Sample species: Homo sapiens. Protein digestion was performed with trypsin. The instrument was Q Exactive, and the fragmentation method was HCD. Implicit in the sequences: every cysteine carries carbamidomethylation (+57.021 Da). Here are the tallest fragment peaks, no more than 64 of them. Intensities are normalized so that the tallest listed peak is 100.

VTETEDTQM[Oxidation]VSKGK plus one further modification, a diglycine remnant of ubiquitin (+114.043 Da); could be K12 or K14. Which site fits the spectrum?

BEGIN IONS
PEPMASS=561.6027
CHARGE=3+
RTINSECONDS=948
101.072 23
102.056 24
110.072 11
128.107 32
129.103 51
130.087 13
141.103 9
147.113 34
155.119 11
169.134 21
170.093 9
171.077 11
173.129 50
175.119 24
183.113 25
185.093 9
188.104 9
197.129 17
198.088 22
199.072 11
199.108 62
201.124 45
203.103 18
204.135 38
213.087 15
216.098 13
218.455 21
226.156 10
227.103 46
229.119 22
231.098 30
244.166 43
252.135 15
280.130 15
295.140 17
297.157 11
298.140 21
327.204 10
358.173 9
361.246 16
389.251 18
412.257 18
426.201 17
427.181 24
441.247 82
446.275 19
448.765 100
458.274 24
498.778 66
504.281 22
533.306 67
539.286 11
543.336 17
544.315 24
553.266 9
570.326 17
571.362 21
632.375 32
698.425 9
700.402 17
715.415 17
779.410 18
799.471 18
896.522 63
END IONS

The site is K12, that is, VTETEDTQM[Oxidation]VSK[GG]GK. K12, not K14, is consistent with y1 at 147.113 and y2 at 204.135.

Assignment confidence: very high
Fragment ions: [(101.072, "Imm-Q"), (102.056, "Imm-E"), (129.103, "y1-H2O"), (130.087, "y1-NH3"), (147.113, "y1"), (173.129, "a2"), (183.113, "b2-H2O"), (201.124, "b2"), (204.135, "y2"), (446.275, "y3"), (533.306, "y4"), (553.266, "y9-H2O 2+"), (632.375, "y5"), (715.415, "y6-CH4SO"), (779.410, "y6")]